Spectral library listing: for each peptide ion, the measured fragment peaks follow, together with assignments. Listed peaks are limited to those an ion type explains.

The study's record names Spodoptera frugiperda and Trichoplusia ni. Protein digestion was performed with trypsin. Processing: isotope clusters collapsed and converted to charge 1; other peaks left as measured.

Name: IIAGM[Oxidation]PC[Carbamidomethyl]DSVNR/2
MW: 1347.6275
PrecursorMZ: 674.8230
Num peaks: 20
129.066 8 int AG
175.119 11 y1
199.181 52 a2
205.064 4 int GM[Oxidation]
227.175 24 b2
242.150 10 int IAG
276.101 13 int AGM[Oxidation]
355.234 5 b4
373.117 4 int PC[Carbamidomethyl]D
389.186 8 int IAGM[Oxidation]
475.264 30 y4
590.290 6 y5
830.347 5 y7-NH3
847.372 100 y7
930.409 8 y8-CH4SO
987.431 18 y9-CH4SO
994.408 4 y8
1051.429 7 y9
1058.468 51 y10-CH4SO
1122.468 13 y10
Match probability: 0.99

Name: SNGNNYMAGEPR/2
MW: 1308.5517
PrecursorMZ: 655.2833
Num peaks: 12
136.076 12 immonium Y
175.119 41 y1
184.072 35 b2-H2O
202.082 20 b2
255.146 29 y2-NH3
272.172 100 y2
458.236 28 y4
529.273 54 y5
660.312 64 y6
823.371 40 y7
937.419 13 y8
1108.485 19 y10
Match probability: 0.99

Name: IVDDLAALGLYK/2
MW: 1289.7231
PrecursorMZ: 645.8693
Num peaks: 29
129.102 33 y1-H2O
130.086 22 y1-NH3
136.075 13 immonium Y
147.113 82 y1
185.129 5 int LA
185.164 100 a2
213.159 24 b2
242.149 8 int ALG
284.195 5 int LGL
300.155 6 int DLA
310.175 24 y2
313.187 7 int AALG
328.186 5 b3
330.128 10 int VDD
344.144 14 int DDL
355.233 5 int ALGL
371.191 5 int DLAA
415.179 12 int DDLA
423.258 7 y3
443.213 6 b4
480.281 27 y4
593.365 15 y5
609.318 4 b6-H2O
664.401 15 y6
735.438 17 y7
848.522 7 y8
963.550 5 y9
1078.575 22 y10
1177.646 5 y11
Match probability: 0.99

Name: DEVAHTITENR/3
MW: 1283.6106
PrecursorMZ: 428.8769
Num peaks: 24
110.072 100 immonium H
175.119 20 y1
181.108 11 int AH-CO
209.103 48 int AH
217.082 87 a2
239.114 14 int HT
245.077 33 b2
272.135 13 y2-NH3
289.161 47 y2
292.140 5 int AHT-H2O
308.171 16 int VAH
310.151 9 int AHT
409.219 6 int VAHT
418.204 20 y3
502.229 7 y4-NH3
519.252 53 y4
632.336 38 y5
715.370 15 y6-H2O
733.383 75 y6
852.432 61 y7-H2O
870.443 35 y7
923.469 26 y8-H2O
941.480 10 y8
1022.538 7 y9-H2O
Match probability: 0.99

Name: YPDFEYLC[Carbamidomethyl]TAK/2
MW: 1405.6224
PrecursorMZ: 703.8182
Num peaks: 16
120.081 30 immonium F
129.103 35 y1-H2O
130.087 22 y1-NH3
136.076 100 immonium Y
147.113 36 y1
201.124 11 y2-NH3
233.129 12 a2
319.198 12 y3
360.156 14 int PDF
479.226 25 y4
592.314 18 y5
755.376 26 y6
884.414 20 y7
1031.488 23 y8
1146.513 29 y9
1243.568 15 y10
Match probability: 0.99